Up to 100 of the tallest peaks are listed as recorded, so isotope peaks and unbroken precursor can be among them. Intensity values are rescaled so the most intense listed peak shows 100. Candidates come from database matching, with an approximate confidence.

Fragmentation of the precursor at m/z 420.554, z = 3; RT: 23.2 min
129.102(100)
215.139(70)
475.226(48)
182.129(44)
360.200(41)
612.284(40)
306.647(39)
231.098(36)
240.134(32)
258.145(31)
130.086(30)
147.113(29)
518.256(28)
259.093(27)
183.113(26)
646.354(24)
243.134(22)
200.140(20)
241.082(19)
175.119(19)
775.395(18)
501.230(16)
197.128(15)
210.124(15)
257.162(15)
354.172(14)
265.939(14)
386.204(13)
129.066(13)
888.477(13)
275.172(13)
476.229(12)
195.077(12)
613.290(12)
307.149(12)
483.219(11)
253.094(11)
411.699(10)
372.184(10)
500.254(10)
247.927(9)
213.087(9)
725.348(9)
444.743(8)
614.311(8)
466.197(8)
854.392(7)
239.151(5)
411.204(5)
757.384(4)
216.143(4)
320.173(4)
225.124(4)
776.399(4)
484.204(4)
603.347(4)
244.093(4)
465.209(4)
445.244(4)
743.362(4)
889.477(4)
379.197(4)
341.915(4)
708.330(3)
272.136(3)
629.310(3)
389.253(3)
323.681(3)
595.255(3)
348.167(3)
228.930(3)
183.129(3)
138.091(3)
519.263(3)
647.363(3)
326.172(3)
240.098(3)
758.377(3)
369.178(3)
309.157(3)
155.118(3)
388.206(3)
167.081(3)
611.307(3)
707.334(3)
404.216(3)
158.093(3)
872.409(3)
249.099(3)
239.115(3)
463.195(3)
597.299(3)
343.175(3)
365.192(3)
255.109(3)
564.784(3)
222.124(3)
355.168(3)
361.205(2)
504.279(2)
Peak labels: 129.102 (y1-H2O); 130.086 (y1-NH3); 138.091 (y2^2); 147.113 (y1); 215.139 (a2); 216.143 (a2 isotope); 225.124 (b2-H2O); 243.134 (b2); 257.162 (y2-H2O); 258.145 (y2-NH3); 275.172 (y2); 323.681 (y5^2); 354.172 (b3-H2O); 372.184 (b3); 379.197 (y6-H2O^2); 386.204 (y3-H2O); 388.206 (y6^2); 404.216 (y3); 444.743 (y7^2); 445.244 (y7^2 isotope); 500.254 (y4-H2O); 501.230 (y4-NH3); 518.256 (y4); 519.263 (y4 isotope); 564.784 (y9-H2O^2); 614.311 (b5); 646.354 (y5); 647.363 (y5 isotope); 757.384 (y6-H2O); 758.377 (y6-NH3); 775.395 (y6); 776.399 (y6 isotope); 888.477 (y7); 889.477 (y7 isotope)
Proposed sequence: IEELEKNEQK
Reliability: almost certain
Modifications: none
Molecular formula: C53H90N14O21
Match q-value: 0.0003
Protein match: Pyruvate, phosphate dikinase (TDE_0844, Q73PF5)
Protein positions: 145-154

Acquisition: The sample analysed here came from Treponema denticola ATCC 35405. SDS-PAGE for 6 min, in-gel trypsin digestion, Orbitrap (Q Exactive) LC-MS/MS, label-free quantification with MaxQuant. Conditions of this sample: strain: ATCC 35405. Digestion enzyme: trypsin. Instrument: Q Exactive, HCD.